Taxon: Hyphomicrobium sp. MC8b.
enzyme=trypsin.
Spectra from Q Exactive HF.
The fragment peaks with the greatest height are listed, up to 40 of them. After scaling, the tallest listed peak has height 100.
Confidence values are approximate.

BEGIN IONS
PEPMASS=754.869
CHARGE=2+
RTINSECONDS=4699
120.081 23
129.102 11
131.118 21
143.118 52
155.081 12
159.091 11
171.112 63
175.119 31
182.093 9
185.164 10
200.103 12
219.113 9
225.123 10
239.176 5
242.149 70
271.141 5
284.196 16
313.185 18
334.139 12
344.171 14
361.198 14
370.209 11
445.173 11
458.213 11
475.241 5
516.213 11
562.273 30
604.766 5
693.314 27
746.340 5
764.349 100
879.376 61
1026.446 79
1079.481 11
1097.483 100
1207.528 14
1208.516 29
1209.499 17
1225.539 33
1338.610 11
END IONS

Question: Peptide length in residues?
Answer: Its length is 13 residues.

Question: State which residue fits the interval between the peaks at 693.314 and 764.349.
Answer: Here the gap is 71.035, a match for alanine (A) with its residue mass of 71.037.

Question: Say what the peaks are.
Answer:
175.119	y1
361.198	y2
475.241	y3
562.273	y4
693.314	y5
764.349	y6
879.376	y7
1026.446	y8
1097.483	y9
1225.539	y10
171.112	b2
284.196	b3
344.171	y2-NH3
458.213	y3-NH3
746.340	y6-H2O
1207.528	y10-H2O
1208.516	y10-NH3
604.766	y10-NH3²⁺
143.118	a2
200.103	internal QA
219.113	internal AF
242.149	internal IQ
313.185	internal IQA
334.139	internal AFD
120.081	immonium F
159.091	immonium W

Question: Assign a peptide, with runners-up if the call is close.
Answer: AVIQAFDAMSNWR (0.99)

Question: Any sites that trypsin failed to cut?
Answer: No site was missed.

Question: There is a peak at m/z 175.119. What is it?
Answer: The peak at m/z 175.119 is the ion y1, which here means the last residue (R), charge 1+.

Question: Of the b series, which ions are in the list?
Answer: b2 and b3.

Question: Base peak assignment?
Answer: m/z: 764.349 | Ion: y6 | Description: the last 6 residues (AMSNWR), charge 1+